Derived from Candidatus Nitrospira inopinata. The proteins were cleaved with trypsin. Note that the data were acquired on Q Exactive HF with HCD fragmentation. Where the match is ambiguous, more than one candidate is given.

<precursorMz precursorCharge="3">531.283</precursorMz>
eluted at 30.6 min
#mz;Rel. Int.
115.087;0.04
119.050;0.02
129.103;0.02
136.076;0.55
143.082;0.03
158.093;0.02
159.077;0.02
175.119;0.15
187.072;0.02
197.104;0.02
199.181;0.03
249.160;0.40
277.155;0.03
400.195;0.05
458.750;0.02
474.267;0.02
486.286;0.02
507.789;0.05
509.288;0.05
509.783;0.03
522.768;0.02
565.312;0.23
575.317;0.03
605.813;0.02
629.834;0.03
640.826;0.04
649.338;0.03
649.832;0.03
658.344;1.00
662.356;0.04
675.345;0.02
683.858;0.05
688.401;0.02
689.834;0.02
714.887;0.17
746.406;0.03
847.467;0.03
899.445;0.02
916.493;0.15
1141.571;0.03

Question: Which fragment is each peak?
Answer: 175.12 (y1 +R) | 474.27 (y4 +GLE) | 575.32 (y5 +T) | 688.40 (y6 +I) | 916.49 (y8 +PM) | 458.75 (y8^2+) | 565.31 (y10^2+ +GR) | 629.83 (y11^2+ +E) | 658.34 (y12^2+ +G) | 714.89 (y13^2+ +I) | 277.16 (b2 +YI) | 158.09 (y1-NH3) | 649.34 (y12-H2O^2+) | 649.83 (y12-NH3^2+) | 249.16 (a2) | 159.08 (TG internal) | 187.07 (GE internal) | 400.20 (GEGR internal) | 136.08 (imm(Y))

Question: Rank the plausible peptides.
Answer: YIGEGRPMITGLER
Posterior probability: 99%

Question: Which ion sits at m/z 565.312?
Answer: Ion: y10^2+. m/z: 565.312. Corresponds to the last 10 residues (GRPMITGLER), charge 2+.